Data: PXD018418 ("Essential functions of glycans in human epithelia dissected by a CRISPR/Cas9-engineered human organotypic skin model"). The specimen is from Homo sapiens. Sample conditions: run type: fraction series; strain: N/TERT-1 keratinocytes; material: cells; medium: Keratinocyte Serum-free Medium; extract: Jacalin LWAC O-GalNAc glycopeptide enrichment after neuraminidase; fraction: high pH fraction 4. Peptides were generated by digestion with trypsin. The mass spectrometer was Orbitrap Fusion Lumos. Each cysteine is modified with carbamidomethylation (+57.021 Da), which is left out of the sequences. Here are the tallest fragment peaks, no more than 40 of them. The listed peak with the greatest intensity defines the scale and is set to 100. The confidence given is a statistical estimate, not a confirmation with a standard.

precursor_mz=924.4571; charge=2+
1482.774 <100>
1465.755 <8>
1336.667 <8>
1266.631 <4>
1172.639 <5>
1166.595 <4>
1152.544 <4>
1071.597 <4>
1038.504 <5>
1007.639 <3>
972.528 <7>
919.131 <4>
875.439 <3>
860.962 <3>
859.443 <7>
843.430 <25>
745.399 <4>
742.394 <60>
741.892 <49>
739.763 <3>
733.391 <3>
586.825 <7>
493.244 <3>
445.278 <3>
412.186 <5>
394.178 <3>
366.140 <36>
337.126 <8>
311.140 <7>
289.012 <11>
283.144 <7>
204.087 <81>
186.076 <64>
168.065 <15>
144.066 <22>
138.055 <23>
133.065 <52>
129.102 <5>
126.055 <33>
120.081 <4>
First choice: FYT(+365.13)VINHYNLAK (90%)
Mods: O-linked sugar of composition HexNAc1Hex1 on T3
Calculated mass: 1846.8989 Da
Mass error: +0.4 ppm
Share of listed intensity explained: 81%
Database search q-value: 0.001
Protein match: Neuronal vesicle trafficking-associated protein 1 (NSG1, P42857)
Residues: 143-154
Neutral mass: 1846.900 Da
Stretches of unproven order: F1-Y2, L10-A11
Explained peaks: 120.081 [F immonium], 129.102 [y1-H2O+], 138.055 [ox HexNAc fragment], 144.066 [ox HexNAc fragment], 168.065 [ox HexNAc-2H2O], 186.076 [ox HexNAc-H2O], 204.087 [ox HexNAc], 283.144 [a2+], 311.140 [b2+], 366.140 [ox HexHexNAc], 394.178 [b3-H2O+], 412.186 [b3+], 445.278 [y4+], 493.244 [b4-H2O+], 586.825 [y10++], 741.892 [Y0++], 742.394 [Y0++ isotope], 745.399 [y6+], 843.430 [Y1++], 859.443 [y7+], 875.439 [b7+], 972.528 [y8+], 1038.504 [b8+], 1071.597 [y9+], 1152.544 [b9+], 1172.639 [y10+], 1336.667 [b11+], 1482.774 [Y0+]